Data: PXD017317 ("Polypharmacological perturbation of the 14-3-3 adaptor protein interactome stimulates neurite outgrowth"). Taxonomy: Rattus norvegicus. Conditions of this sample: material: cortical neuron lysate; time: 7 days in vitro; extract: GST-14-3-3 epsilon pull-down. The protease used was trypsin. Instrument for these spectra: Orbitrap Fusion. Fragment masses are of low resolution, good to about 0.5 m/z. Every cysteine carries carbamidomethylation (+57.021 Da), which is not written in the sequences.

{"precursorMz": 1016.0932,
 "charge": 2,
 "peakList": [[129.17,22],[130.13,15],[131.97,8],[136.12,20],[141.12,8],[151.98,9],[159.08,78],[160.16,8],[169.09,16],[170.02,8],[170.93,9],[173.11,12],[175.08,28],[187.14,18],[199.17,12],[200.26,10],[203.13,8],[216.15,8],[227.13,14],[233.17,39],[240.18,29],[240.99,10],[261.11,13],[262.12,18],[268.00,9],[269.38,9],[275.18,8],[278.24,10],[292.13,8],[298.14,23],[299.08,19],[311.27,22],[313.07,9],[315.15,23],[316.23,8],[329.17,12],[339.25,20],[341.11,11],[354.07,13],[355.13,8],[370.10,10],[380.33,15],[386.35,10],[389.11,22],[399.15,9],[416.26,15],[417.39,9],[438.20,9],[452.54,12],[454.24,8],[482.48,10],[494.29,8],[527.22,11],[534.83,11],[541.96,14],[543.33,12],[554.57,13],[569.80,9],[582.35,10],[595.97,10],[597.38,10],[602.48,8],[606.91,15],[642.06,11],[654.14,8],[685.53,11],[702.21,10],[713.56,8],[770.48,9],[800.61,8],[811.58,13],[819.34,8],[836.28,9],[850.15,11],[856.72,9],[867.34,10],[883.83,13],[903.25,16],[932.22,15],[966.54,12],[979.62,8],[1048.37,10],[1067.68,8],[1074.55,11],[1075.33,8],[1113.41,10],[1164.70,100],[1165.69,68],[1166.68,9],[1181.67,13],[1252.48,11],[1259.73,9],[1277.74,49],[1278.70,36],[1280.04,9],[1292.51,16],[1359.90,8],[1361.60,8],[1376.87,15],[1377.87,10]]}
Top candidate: WKTPAAVLPTPVAVSQPIR
Estimated confidence: 0.99
PTMs: none | Calculated monoisotopic mass: 2030.1677 Da | Precursor error: +2.1 ppm | Explained intensity: 28% | Bonds covered: 9 of 18 | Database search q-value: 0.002 | Precursor neutral mass: 2030.172 Da
Ion assignments: 175.08: y1+; 298.14: b2-NH3+; 315.15: b2+; 399.15: b3-NH3+; 416.26: b3+; 770.48: y7+; 966.54: y9+; 1067.68: y10+; 1164.70: y11+; 1165.69: y11+ 13C; 1259.73: y12-H2O+; 1277.74: y12+; 1278.70: y12+ 13C; 1359.90: y13-NH3+; 1376.87: y13+; 1377.87: y13+ 13C